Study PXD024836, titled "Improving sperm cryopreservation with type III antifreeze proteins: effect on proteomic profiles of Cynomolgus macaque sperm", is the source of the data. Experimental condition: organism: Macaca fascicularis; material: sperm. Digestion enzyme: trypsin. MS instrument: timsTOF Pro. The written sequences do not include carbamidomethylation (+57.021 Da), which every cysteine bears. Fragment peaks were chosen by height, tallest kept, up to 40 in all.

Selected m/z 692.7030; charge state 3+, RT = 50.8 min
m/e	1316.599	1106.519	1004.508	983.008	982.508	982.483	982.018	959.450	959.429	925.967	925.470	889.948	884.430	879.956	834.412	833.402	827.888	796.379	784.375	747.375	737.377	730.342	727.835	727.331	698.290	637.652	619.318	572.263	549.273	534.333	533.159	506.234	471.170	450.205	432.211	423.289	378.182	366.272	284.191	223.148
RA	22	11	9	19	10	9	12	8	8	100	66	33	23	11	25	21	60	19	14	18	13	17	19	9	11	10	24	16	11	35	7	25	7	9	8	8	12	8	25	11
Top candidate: LLALVIHPEEDVQIQACK, secure, 99%
Chemical formula: C92H154N24O28S; Calculated mass: 2075.1085 Da; Intensity explained: 48%; Precursor neutral mass: 2075.087 Da; Stretches of unproven order: V5-I6, P8-V12, A16-K18
Fragment ions: 378.182 = y3; 471.170 = internal PEED; 506.234 = y4; 619.318 = y5; 698.290 = internal PEEDVQ; 727.331 = y12^2+; 730.342 = y6-NH3; 747.375 = y6; 833.402 = y14^2+; 889.948 = y15^2+; 925.470 = y16^2+; 925.967 = y16^2+ isotope; 982.018 = y17^2+; 1316.599 = y11